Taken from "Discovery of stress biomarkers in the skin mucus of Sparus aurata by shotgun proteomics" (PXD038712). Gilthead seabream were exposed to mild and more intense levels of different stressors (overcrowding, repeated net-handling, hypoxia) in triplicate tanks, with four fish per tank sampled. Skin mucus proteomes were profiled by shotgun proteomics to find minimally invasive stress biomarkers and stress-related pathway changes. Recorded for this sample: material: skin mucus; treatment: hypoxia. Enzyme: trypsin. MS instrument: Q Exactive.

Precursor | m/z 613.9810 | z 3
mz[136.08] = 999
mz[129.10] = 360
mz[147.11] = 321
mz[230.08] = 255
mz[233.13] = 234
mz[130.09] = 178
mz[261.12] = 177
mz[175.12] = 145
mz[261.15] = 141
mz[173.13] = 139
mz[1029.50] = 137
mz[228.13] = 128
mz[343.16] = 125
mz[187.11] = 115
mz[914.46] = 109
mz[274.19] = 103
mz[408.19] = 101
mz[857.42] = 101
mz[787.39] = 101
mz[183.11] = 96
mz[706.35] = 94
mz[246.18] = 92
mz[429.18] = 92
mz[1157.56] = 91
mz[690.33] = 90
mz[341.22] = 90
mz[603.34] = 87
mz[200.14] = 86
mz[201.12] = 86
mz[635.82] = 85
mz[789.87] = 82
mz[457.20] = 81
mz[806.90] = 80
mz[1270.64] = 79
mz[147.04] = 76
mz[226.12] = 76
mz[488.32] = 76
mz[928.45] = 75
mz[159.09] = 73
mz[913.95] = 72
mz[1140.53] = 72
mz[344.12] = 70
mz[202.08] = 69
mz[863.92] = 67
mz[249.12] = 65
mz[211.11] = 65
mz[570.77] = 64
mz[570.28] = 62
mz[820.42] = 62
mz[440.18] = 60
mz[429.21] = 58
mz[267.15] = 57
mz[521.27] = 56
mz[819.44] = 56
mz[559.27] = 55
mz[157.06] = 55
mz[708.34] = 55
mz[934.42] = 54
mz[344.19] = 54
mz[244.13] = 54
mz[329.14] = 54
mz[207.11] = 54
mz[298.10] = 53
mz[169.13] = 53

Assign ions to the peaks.
* 129.10 = y1-H2O
* 130.09 = y1-NH3
* 147.11 = y1
* 173.13 = y3++
* 200.14 = a2
* 211.11 = b2-NH3
* 228.13 = b2
* 246.18 = y2
* 341.22 = int(NLL)
* 343.16 = b3
* 344.12 = int(NDN)
* 429.21 = y7++
* 440.18 = b4-NH3
* 457.20 = b4
* 570.77 = y10-NH3++
* 635.82 = y11++
* 806.90 = y14++
* 857.42 = y7
* 863.92 = y15++
* 928.45 = y8
* 1029.50 = y9
* 1140.53 = y10-NH3
* 1157.56 = y10
* 1270.64 = y11

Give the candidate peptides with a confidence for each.
INDNLLQTAHEMDVVK 99%
Probable second peptide in the scan: YPYVC[+57.0215]HAELNAIM[+15.9949]NK (3+), giving b2 261.12, y2 261.15, y3 408.19, y4 521.27, y6 706.35, y7 819.44